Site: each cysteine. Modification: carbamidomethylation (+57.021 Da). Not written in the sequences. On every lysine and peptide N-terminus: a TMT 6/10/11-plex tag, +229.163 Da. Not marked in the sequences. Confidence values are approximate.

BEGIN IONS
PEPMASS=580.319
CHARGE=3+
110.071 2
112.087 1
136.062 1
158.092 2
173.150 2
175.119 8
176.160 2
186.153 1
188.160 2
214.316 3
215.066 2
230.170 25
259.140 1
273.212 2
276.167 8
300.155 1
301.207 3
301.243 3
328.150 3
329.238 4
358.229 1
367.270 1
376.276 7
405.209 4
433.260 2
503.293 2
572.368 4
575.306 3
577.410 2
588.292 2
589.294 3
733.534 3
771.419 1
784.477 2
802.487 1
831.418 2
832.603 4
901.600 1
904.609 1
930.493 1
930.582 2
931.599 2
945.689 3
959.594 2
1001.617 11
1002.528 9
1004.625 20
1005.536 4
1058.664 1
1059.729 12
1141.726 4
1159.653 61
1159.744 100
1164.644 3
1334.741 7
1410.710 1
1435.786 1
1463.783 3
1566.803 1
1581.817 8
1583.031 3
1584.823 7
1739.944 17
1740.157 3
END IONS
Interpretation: VMDKVTSDETR
Posterior probability: 90%
PTMs: only the fixed ones | Molecular formula: C67[13C]8H129N17[15N]2O25S | Calculated mass: 1737.9337 Da | Explained intensity: 18% | Bonds covered: 5 of 10 | Protein: Transforming acidic coiled-coil-containing protein 2 (TACC2, O95359) | Residues: 1841-1851 | Measured neutral mass: 1737.935 Da | Stretches of unproven order: M2-D3, K4-D8
Fragment ions: 175.119 is y1 +R | 276.167 is y2 +T | 405.209 is y3 +E | 1164.644 is y8 | 1410.710 is y10 +MD | 329.238 is b1 +V | 575.306 is b3 +MD | 1334.741 is b8 | 1463.783 is b9 +E | 158.092 is y1-NH3 | 259.140 is y2-NH3 | 301.243 is a1 | 1435.786 is a9 | 112.087 is Imm-R-NH3 | 230.170 is whole tag

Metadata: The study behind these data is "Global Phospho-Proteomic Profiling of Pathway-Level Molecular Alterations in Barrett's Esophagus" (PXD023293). Sampled organism(s): Homo sapiens. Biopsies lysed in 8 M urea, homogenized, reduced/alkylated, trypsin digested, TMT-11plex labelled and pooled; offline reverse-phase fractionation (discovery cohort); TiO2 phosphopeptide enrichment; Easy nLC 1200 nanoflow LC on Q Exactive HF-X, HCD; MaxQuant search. Recorded for this sample: material: esophageal biopsy; multiplexed: Barrett's esophagus, paired adjacent normal and non-Barrett's control biopsies. The digestion used trypsin. Analysis was carried out on Q Exactive HF-X. The software merged each recognised isotope cluster into one peak at charge 1.